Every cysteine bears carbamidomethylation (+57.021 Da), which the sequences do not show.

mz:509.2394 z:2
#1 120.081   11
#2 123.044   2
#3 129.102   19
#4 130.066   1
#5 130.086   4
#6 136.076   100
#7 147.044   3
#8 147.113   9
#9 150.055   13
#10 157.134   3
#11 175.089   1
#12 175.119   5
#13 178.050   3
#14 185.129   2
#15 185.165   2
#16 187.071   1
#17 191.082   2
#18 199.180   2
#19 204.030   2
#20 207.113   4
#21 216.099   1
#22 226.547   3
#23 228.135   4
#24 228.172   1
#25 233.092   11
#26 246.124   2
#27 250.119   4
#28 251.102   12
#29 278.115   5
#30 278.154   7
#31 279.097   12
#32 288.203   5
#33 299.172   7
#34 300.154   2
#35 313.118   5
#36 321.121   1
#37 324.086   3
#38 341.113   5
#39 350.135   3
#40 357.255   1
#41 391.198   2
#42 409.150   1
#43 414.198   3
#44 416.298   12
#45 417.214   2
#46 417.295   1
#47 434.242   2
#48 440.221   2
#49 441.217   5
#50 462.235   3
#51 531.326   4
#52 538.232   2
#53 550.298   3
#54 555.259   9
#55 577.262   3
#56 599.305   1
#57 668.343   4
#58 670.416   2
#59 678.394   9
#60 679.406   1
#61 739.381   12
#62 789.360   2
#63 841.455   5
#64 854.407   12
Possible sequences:
1) YDAINYMK 0.99
Mods: none | Theoretical neutral mass: 1016.4637 Da | Share of listed intensity explained: 64% | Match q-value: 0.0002 | Source protein: Glycosidase (Ferpe_0279, H9UA77) | Location: 106-113 | Species: Fervidobacterium pennivorans
Interpreted peaks: 136.076: Imm-Y, 129.102: y1-H2O+, 854.407: y7+, 279.097: b2+, 739.381: y6+, 251.102: a2+, 147.113: y1+, 555.259: y4+, 299.172: AIN internal, 278.154: y2+, 441.217: y3+, 278.115: NY internal, 668.343: y5+, 130.086: y1-NH3+, 250.119: NY-CO internal, 228.135: IN internal, 350.135: b3+, 577.262: b5+, 414.198: DAIN internal, 462.235: AINY internal, 157.134: AI-CO internal, 538.232: y4-NH3+, 391.198: INY internal, 185.129: AI internal, 300.154: DAI internal, 187.071: DA internal

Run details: Source species: Fervidobacterium pennivorans DSM 9078. Peptides were generated by digestion with trypsin. Acquired on Orbitrap Exploris 480.